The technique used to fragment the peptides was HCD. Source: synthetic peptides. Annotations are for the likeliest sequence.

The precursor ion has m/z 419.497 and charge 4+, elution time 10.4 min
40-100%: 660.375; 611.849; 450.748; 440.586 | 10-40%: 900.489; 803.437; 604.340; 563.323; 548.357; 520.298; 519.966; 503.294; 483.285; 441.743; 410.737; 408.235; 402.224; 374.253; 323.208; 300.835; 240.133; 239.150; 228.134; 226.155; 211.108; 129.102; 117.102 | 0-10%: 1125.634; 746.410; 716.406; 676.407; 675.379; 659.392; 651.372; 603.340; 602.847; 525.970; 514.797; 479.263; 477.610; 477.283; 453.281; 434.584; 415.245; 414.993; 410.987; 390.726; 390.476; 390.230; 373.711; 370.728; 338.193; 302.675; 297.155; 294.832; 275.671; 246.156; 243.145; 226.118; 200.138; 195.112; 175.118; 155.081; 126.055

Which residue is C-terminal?
Arginine, R.

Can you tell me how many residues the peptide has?
Peptide length = 16 residues.

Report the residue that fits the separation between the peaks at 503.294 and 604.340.
Between the peaks lies a gap of 101.046, matching threonine (T), for which the residue mass is 101.048.

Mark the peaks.
175.118 = y1 +R; 246.156 = y2 +A; 374.253 = y3 +K; 503.294 = y4 +E; 604.340 = y5 +T; 302.675 = y5++; 675.379 = y6 +A; 338.193 = y6++; 746.410 = y7 +A; 373.711 = y7++; 803.437 = y8 +G; 402.224 = y8++; 900.489 = y9 +P; 450.748 = y9++; 300.835 = y9+++; 514.797 = y10++ +K; 1125.634 = y11 +P; 563.323 = y11++; 611.849 = y12++ +P; 408.235 = y12+++; 660.375 = y13++ +P; 440.586 = y13+++; 483.285 = y14+++ +K; 525.970 = y15+++ +Q; 228.134 = b2 +VQ; 453.281 = b4 +KP; 275.671 = b5++ +P; 243.145 = y4-H2O++; 441.743 = y9-H2O++; 602.847 = y12-H2O++; 603.340 = y12-NH3++; 211.108 = b2-NH3; 200.138 = a2; 414.993 = precursor-H2O++++; 415.245 = precursor-NH3++++; 155.081 = PG internal; 195.112 = PP internal; 226.118 = PGA internal; 226.155 = KP internal; 297.155 = PGAA internal; 323.208 = KPP internal; 477.283 = PPKPG internal

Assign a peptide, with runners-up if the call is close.
VQKPPPKPGAATEKAR
Confidence: firm, 99%

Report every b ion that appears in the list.
b2, b4 and b5.